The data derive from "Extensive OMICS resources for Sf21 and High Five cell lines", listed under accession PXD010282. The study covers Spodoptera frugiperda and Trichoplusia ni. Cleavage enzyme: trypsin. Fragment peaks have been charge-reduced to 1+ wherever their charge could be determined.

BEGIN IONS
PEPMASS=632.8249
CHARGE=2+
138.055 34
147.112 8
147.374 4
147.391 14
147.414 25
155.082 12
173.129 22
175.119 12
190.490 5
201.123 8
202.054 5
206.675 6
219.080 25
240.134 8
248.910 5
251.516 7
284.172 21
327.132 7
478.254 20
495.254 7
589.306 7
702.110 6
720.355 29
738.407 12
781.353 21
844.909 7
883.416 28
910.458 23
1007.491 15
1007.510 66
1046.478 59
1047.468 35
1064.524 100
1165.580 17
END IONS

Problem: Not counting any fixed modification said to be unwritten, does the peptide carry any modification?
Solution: None.

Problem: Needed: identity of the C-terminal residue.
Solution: Residue: lysine (K).

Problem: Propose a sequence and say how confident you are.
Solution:
1. VTGPGDFLGHHK 0.99

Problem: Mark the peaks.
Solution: 147.112 y1, 155.082 int(GP), 173.129 a2, 201.123 b2, 240.134 b3-H2O, 284.172 y2, 327.132 int(GPGD), 478.254 y4, 495.254 y9-H2O 2+, 738.407 y6, 910.458 y8, 1007.510 y9, 1064.524 y10, 1165.580 y11

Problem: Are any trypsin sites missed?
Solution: Missed sites: 0.

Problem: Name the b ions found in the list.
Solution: b2.

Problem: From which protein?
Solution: FACT complex subunit SSRP1 (LOC118281790, A0A9R0E2R5, Spodoptera frugiperda), residues 326 to 337 (not unique: other genes encoding it, 2).

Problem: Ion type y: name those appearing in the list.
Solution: y1, y2, y4, y6, y8, y9, y10 and y11.